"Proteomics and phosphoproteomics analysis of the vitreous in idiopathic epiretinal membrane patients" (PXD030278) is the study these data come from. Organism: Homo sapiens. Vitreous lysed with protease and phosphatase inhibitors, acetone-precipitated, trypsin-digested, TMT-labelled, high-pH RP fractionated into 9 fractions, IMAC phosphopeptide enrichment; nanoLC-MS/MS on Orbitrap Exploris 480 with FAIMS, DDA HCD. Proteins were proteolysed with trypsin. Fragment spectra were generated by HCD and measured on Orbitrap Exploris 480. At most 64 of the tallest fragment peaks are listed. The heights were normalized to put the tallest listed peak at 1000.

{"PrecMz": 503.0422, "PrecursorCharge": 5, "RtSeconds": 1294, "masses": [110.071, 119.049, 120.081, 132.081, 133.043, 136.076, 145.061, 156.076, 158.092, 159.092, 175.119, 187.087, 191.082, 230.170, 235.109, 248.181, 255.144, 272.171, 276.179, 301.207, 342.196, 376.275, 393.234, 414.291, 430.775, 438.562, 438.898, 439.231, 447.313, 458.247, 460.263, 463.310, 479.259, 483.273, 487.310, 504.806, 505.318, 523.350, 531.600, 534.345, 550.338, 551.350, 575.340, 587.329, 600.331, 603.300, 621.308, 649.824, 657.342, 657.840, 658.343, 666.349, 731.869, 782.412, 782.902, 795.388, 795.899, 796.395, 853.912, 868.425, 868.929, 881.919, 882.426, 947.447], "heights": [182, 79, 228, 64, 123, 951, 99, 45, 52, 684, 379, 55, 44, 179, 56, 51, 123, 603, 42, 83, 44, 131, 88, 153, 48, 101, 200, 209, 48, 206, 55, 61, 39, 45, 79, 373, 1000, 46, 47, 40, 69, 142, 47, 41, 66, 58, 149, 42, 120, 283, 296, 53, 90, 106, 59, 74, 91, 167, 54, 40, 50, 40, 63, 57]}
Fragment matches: 175.119 y1+ +R, 272.171 y2+ +P, 458.247 y3+ +W, 621.308 y4+ +Y, 301.207 b1+ +(+229.16)-A, 414.291 b2+ +I, 551.350 b3+ +H, 276.179 b3++, 657.342 b9++, 438.562 b9+++, 795.388 b11++ +FE, 158.092 y1-NH3+, 255.144 y2-NH3+, 603.300 y4-H2O+, 523.350 a3+, 110.071 H immonium, 120.081 F immonium, 133.043 C(cam) immonium, 136.076 Y immonium, 159.092 W immonium, 230.170 intact tag
Match: (+229.16)-AIHC(+57.02)PRPHDFEN(+0.98)GEYWPR
Reliability: fairly confident
Other possibilities: none
Mods: a TMT 6/10/11-plex tag on the N-terminus, carbamidomethylation on C4 and deamidation on N12
Formula: C110[13C]4H160N31[15N]O31S
Precursor error: -0.3 ppm
Bonds covered: 9 of 17
Taxon: Homo sapiens
Observed mass: 2510.175 Da
Order taken from the database: C4-D9, F10-E11, N12-E14